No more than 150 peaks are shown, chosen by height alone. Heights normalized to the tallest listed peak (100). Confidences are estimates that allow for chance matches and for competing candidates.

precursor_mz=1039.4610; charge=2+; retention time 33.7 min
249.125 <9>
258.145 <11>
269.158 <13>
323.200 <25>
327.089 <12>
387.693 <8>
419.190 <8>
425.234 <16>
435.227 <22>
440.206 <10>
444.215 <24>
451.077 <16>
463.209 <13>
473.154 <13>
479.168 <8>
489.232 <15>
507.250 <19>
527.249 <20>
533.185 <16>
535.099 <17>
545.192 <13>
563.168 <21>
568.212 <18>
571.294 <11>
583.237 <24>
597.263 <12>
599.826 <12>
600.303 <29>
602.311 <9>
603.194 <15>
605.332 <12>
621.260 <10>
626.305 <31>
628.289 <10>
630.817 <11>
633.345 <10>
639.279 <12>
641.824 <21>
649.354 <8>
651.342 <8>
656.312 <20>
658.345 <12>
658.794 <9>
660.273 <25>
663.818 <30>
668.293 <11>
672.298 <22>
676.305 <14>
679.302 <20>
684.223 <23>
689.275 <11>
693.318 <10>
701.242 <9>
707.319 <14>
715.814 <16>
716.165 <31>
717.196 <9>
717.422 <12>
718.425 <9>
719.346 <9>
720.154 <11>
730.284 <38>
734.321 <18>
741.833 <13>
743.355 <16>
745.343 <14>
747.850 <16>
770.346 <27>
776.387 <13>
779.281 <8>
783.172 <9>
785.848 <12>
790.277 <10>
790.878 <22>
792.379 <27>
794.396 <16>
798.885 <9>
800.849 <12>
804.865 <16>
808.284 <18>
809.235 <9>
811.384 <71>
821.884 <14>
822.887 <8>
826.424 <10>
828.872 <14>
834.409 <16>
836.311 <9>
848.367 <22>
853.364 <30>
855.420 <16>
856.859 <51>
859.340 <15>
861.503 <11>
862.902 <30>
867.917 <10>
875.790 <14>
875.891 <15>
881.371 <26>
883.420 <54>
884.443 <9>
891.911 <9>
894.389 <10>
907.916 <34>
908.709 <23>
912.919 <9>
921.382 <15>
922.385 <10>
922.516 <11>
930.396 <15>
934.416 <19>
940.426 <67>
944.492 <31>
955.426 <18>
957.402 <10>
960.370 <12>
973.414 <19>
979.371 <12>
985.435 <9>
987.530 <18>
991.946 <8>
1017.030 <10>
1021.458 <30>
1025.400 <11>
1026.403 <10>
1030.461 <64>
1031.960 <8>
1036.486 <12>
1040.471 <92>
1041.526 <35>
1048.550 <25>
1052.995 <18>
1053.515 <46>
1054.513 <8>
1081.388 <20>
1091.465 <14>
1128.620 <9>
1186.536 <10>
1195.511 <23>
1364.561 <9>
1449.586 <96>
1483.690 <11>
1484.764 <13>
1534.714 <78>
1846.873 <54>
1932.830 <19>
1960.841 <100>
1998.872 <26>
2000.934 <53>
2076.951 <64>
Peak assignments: 853.364 y7, 1025.400 y9, 1195.511 y11, 527.249 b5, 770.346 b7, 883.420 b8, 940.426 b9, 1053.515 b10, 1960.841 b18, 1036.486 b10-NH3, 855.420 a8, 1030.461 parent-H2O++, 1026.403 y9 isotope, 1054.513 b10 isotope
Potential peptides:
#1 LPSDNQDLGLDGQEDDFTV	toss-up, 60%
Precursor neutral mass: 2076.907 Da

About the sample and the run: Taxon: Sus scrofa domesticus. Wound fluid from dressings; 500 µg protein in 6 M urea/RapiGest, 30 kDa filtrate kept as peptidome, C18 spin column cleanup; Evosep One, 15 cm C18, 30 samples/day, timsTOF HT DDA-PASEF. Recorded for this sample: material: wound fluid from dressing; time: 24 hours post infection (day 1); extract: endogenous peptides (30 kDa filtrate). For digestion, trypsin was used. Acquisition was done on timsTOF HT.